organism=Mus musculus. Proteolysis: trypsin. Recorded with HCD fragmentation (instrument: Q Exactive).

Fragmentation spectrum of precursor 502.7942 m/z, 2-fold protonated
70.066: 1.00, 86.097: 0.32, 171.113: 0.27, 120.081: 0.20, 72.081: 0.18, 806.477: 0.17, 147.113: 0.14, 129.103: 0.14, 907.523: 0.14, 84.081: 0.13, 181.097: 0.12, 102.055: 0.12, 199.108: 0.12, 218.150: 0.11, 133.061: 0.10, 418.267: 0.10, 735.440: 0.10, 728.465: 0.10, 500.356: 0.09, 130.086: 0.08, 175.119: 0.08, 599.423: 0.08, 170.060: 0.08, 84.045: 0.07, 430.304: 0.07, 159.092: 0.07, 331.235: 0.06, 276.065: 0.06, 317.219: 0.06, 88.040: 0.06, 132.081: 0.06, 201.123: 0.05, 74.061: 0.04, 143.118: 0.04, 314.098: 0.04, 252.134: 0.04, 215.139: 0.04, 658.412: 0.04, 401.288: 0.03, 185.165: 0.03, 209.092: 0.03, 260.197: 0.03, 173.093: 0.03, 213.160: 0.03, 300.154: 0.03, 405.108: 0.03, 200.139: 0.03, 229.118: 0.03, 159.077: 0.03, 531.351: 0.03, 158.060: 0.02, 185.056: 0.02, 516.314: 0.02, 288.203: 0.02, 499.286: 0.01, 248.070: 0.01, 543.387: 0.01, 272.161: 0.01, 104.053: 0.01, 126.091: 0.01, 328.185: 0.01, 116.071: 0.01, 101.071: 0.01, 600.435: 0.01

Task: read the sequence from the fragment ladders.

Precursor record: m/z 502.7942 | charge 2+ | neutral mass 1003.574 Da.

y series, reading in from the C-terminus, initial value water plus a proton (19.018):
y1 147.113: +128.095 = K
y2 260.197: +113.084 = L/I
y3 317.219: +57.022 = G
y4 418.267: +101.048 = T
y5 531.351: +113.084 = L/I
y7 735.440: +204.089 = perhaps F + G (order unknown)
y8 806.477: +71.037 = A
y9 907.523: +101.046 = T
MH+ minus the last y ion: 97.06 = P

These singly charged ions give only part of the sequence: PTA<gap 204.089>LTGLK. L is written for L/I.

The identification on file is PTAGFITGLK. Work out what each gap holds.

The gap of 204.089 is GF, calculated 204.090.
Total: 1003.570 Da calculated, 1003.574 Da from the precursor.

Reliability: 99%
Peak identities: 70.066 imm(P), 74.061 imm(T), 84.081 imm(K-NH3), 86.097 imm(L/I), 120.081 imm(F), 129.103 y1-H2O, 130.086 y1-NH3, 147.113 y1, 159.077 int. TG, 171.113 a2, 173.093 int. TA, 181.097 b2-H2O, 199.108 b2, 215.139 int. IT, 252.134 b3-H2O, 260.197 y2, 272.161 int. ITG, 317.219 y3, 418.267 y4, 531.351 y5, 735.440 y7, 806.477 y8, 907.523 y9